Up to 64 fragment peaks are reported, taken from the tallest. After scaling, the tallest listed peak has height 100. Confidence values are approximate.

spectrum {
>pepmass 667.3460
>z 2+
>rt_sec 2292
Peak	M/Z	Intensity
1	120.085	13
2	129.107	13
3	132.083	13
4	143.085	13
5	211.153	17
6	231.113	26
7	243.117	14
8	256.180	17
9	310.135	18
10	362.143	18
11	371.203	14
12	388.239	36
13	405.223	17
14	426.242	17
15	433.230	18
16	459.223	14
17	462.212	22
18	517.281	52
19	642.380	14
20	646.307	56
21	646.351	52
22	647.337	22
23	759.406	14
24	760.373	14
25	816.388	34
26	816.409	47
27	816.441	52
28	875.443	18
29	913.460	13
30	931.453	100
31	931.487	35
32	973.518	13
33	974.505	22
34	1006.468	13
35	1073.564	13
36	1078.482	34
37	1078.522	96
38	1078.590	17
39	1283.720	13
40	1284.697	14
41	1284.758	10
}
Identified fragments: 388.239 (y4) | 517.281 (y5 +E) | 646.307 (y6 +E) | 759.406 (y7 +I) | 816.409 (y8 +G) | 931.453 (y9 +D) | 1078.522 (y10 +F) | 143.085 (b2 +AA) | 256.180 (y2-H2O) | 371.203 (y4-NH3) | 913.460 (y9-H2O)
Proposed sequence: AALFDGIEEGGVR
Estimated probability: 99%
Close rivals: -
Modified residues: none
Molecular formula: C58H92N16O20
Theoretical neutral mass: 1332.6674 Da
Mass error: +7.5 ppm
Share of listed intensity explained: 43%
Bonds covered: 8 of 12
Measured neutral mass: 1332.677 Da

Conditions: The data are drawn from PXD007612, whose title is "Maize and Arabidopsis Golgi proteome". Species listed for the study: Arabidopsis thaliana and Zea mays. enzyme=trypsin. Source instrument: TripleTOF 5600.